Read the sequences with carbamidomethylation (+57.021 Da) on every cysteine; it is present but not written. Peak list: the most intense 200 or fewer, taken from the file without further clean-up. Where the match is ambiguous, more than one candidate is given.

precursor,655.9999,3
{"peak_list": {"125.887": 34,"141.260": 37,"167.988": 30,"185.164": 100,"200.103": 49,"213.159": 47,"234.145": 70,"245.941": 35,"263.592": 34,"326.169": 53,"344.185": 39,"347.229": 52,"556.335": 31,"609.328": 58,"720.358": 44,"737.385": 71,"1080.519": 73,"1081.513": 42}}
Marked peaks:
* 234.145 = y2
* 347.229 = y3
* 609.328 = y5
* 737.385 = y6
* 1080.519 = y9
* 213.159 = b2
* 556.335 = b5
* 720.358 = y6-17
* 185.164 = a2
* 200.103 = int. AQ
* 1081.513 = y9 iso1
Call: VLETLAQMDDLQDFLSK
Conf.: 0.90
Modified residues: none | Chemical formula: C86H140N20O30S | Precursor error: +0.7 ppm | Bonds covered: 7 of 16 | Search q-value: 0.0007 | Organism: Homo sapiens | Observed mass: 1964.978 Da | Peptide ends: one end was not made by the enzyme | Order taken from the database: V1-L2, E3-L5, A6-M8, D9-L11, D13-F14, S16-K17

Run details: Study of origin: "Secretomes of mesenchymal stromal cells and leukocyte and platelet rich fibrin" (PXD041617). In terms of species, the sample is from Homo sapiens. The sample: material: L-PRF conditioned medium; extract: conditioned medium, 3 kDa ultrafiltration. The digesting enzyme was trypsin. Recorded with HCD fragmentation (instrument: LTQ Orbitrap Elite).